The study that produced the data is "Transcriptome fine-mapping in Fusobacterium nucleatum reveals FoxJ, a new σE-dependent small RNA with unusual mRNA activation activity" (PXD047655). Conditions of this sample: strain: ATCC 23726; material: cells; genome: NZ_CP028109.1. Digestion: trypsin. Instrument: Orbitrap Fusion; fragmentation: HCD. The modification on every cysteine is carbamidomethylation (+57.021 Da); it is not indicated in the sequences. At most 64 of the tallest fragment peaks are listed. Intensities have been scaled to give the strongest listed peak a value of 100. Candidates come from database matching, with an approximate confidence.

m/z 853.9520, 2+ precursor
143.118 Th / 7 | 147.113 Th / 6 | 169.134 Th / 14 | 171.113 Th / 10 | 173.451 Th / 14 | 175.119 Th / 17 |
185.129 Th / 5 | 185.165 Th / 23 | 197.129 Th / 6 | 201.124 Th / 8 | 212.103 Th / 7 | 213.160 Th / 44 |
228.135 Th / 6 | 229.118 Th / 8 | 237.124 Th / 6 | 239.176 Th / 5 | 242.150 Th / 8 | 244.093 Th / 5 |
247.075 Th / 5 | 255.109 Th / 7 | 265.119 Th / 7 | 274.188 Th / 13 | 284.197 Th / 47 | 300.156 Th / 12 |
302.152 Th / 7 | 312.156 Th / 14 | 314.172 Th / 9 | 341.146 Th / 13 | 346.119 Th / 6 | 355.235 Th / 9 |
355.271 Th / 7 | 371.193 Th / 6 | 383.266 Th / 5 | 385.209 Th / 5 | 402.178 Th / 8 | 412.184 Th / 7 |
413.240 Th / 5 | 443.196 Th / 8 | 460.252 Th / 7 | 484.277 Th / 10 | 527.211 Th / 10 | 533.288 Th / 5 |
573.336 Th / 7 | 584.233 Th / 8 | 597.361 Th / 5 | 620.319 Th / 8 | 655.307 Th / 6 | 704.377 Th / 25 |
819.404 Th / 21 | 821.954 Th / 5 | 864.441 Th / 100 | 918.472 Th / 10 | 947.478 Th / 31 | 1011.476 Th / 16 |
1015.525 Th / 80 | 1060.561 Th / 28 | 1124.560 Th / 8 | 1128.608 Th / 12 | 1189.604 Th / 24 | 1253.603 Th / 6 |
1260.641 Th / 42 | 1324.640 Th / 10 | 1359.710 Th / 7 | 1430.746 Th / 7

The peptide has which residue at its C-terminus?
R, arginine.

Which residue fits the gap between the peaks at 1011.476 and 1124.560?
The separation is 113.084, consistent with leucine or isoleucine (L/I) at residue mass 113.084.

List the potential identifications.
VLAVAELM[Oxidation]PFSGGLMR, 0.99

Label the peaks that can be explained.
y1 (175.119); y5 (533.288); y6 (620.319); y8 (864.441); y9 (1011.476); y10 (1124.560); y11 (1253.603); y12 (1324.640); b2 (213.160); b3 (284.197); b4 (383.266); y9-CH4SO (947.478); y10-CH4SO (1060.561); y11-CH4SO (1189.604); y12-CH4SO (1260.641); y13-CH4SO (1359.710); y14-CH4SO (1430.746); a2 (185.165); a4 (355.271); p-CH4SO++ (821.954); GGL internal (228.135); AVA internal (242.150); VAE internal (300.156); GLM internal (302.152); AEL internal (314.172); LAVA internal (355.235); AVAE internal (371.193); VAEL internal (413.240)

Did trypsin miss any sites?
None were missed.